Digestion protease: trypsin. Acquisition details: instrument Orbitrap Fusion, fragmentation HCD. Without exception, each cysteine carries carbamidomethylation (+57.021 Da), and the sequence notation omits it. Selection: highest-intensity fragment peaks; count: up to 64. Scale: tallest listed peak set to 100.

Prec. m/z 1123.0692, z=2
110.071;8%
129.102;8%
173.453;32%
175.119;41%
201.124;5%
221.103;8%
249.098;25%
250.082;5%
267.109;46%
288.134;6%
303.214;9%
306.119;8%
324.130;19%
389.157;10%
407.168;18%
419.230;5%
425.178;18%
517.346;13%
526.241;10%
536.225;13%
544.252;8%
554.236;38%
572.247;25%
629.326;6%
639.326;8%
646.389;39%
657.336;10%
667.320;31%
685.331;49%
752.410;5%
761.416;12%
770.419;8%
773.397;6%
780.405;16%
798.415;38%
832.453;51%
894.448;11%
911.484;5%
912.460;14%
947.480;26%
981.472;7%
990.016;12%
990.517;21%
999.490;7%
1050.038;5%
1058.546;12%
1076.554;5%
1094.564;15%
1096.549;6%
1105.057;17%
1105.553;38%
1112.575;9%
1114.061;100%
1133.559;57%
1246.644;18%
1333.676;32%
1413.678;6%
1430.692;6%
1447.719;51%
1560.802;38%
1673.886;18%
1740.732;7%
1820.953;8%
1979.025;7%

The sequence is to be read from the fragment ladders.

Given a precursor m/z of 1123.0692 and a charge of 2+, the neutral mass equals 2244.124 Da.

y series, read from the C-terminus, beginning at water plus a proton (19.018):
y1 175.119: +156.101 = R
y2 303.214: +128.095 = K
y4 517.346: +214.132 = maybe L/I + T; order not shown
y5 646.389: +129.043 = E
y6 761.416: +115.027 = D
y7 832.453: +71.037 = A
y8 947.480: +115.027 = D
y9 1133.559: +186.079 = W
y10 1246.644: +113.085 = L/I
y11 1333.676: +87.032 = S
y12 1447.719: +114.043 = N
y13 1560.802: +113.083 = L/I
y14 1673.886: +113.084 = L/I
y15 1820.953: +147.067 = F
y17 1979.025: +158.072 = maybe A + S, or G + T; order not shown
From the final y ion to the full peptide (MH+): 266.11 = maybe E + H; order not shown

We read the b series from the N-terminus, starting from a proton (1.007):
b2 267.109: +266.102 = maybe E + H; order not shown
b3 324.130: +57.021 = G
b4 425.178: +101.048 = T
b5 572.247: +147.069 = F
b6 685.331: +113.084 = L/I
b7 798.415: +113.084 = L/I
b8 912.460: +114.045 = N
b9 999.490: +87.030 = S
b10 1112.575: +113.085 = L/I
b12 1413.678: +301.103 = maybe D + W; order not shown

Sequence with mass gaps: <266.102>GTFLLNSLWDADE<214.132>KR. Mass does not tell L from I, so L stands for either.

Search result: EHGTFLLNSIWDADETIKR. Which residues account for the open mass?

- EH: calculated 266.102, observed 266.102
- TI: calculated 214.132, observed 214.132
The whole peptide comes to 2244.117 Da, against 2244.124 measured.

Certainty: near certain, 99%
Ions assigned: 110.071 Imm-H, 175.119 y1, 201.124 internal SI, 249.098 b2-H2O, 267.109 b2, 303.214 y2, 306.119 b3-H2O, 324.130 b3, 407.168 b4-H2O, 419.230 internal GTFL, 425.178 b4, 517.346 y4, 544.252 a5, 554.236 b5-H2O, 572.247 b5, 646.389 y5, 657.336 a6, 667.320 b6-H2O, 685.331 b6, 761.416 y6, 770.419 a7, 780.405 b7-H2O, 798.415 b7, 832.453 y7, 894.448 b8-H2O, 912.460 b8, 947.480 y8, 981.472 b9-H2O, 990.016 y17^2, 990.517 y17^2+i, 999.490 b9, 1050.038 y18-NH3^2, 1058.546 y18^2, 1094.564 b10-H2O, 1112.575 b10, 1114.061 parent-H2O^2, 1133.559 y9, 1246.644 y10, 1333.676 y11, 1413.678 b12, 1430.692 y12-NH3, 1447.719 y12, 1560.802 y13, 1673.886 y14, 1820.953 y15, 1979.025 y17